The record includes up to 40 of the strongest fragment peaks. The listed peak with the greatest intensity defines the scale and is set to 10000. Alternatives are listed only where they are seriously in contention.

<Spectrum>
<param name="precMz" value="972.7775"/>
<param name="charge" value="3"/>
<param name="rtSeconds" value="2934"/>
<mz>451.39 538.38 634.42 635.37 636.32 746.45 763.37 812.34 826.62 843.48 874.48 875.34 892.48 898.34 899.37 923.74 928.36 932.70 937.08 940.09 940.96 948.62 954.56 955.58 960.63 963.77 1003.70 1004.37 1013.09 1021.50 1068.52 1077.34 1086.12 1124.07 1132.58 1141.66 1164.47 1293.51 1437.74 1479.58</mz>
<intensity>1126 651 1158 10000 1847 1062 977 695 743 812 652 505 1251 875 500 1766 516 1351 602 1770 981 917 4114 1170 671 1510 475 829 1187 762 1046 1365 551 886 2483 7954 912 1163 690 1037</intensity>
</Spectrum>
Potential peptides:
- GADEDDEK[TMTpro]EWGDDEEEQPSK[TMTpro] (firm, 99%)
Chemical formula: C109[13C]14H184N26[15N]4O51; Theoretical neutral mass: 2915.3078 Da; Precursor mass error: +1.0 ppm; Matched intensity: 65%; Cleavages seen: 10 of 19; Protein's organism: Homo sapiens; Measured neutral mass: 2915.311 Da; Stretches of unproven order: G1-K8, G11-D12, D13-E14
Fragment assignments:
| m/z | ion |
|---|---|
| 451.39 | y1+ |
| 538.38 | y2+ |
| 635.37 | y3+ |
| 636.32 | y3+ isotope |
| 746.45 | y4-NH3+ |
| 763.37 | y4+ |
| 812.34 | y11++ |
| 826.62 | b12++ |
| 874.48 | y5-H2O+ |
| 892.48 | y5+ |
| 948.62 | b14++ |
| 1013.09 | b15++ |
| 1021.50 | y6+ |
| 1068.52 | b16-H2O++ |
| 1077.34 | b16++ |
| 1132.58 | b17-H2O++ or y7-H2O+ |
| 1141.66 | b17++ |
| 1164.47 | b8+ |
| 1293.51 | b9+ |
| 1437.74 | y10+ |
| 1479.58 | b10+ |

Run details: Source species: Homo sapiens. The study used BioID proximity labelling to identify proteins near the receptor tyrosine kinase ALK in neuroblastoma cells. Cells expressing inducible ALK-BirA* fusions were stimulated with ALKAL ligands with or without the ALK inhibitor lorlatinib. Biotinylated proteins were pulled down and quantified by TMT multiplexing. Experimental condition: strain: neuroblastoma cell line expressing inducible ALK-BirA*; material: cells; extract: streptavidin pull-down of biotinylated proteins. Digestion of the proteins employed trypsin. Instrument and fragmentation method: Orbitrap Fusion Lumos, CID. MS2 resolution: low (0.5 m/z tolerance).